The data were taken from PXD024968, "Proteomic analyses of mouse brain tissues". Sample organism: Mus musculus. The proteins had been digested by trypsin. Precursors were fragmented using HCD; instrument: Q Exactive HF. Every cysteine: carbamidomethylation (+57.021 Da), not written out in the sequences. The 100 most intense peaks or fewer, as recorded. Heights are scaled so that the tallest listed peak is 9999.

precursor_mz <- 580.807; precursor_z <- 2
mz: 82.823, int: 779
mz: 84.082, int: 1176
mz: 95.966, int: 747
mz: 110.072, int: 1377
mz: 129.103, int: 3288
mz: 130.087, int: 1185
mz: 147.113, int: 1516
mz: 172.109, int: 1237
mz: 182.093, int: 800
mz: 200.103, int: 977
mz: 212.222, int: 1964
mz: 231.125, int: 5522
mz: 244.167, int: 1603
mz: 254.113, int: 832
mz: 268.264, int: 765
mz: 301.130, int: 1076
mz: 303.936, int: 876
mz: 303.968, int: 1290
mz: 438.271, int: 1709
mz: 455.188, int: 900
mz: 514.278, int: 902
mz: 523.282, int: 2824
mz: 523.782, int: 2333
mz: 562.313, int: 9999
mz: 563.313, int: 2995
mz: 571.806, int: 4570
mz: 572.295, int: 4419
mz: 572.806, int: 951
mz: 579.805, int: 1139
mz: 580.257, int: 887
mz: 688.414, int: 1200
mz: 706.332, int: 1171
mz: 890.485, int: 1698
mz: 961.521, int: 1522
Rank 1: QAASDIHYKK (prob. 99%)
Mods: none
Calculated monoisotopic mass: 1159.5986 Da
Backbone bonds with an ion: 5 of 9
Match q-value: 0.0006
Organism: Mus musculus
Measured neutral mass: 1159.599 Da
Residues whose order the peaks leave open: Q1-A2, S4-D5, I6-H7, Y8-K9
Labelled peaks:
* 84.082 = K-NH3 immonium
* 110.072 = H immonium
* 129.103 = y1-H2O
* 130.087 = y1-NH3
* 147.113 = y1
* 172.109 = a2
* 182.093 = b2-H2O
* 200.103 = b2
* 254.113 = b3-NH3
* 301.130 = internal HY
* 438.271 = y3
* 455.188 = b5-H2O
* 571.806 = precursor-H2O 2+
* 572.295 = precursor-NH3 2+
* 688.414 = y5
* 890.485 = y7
* 961.521 = y8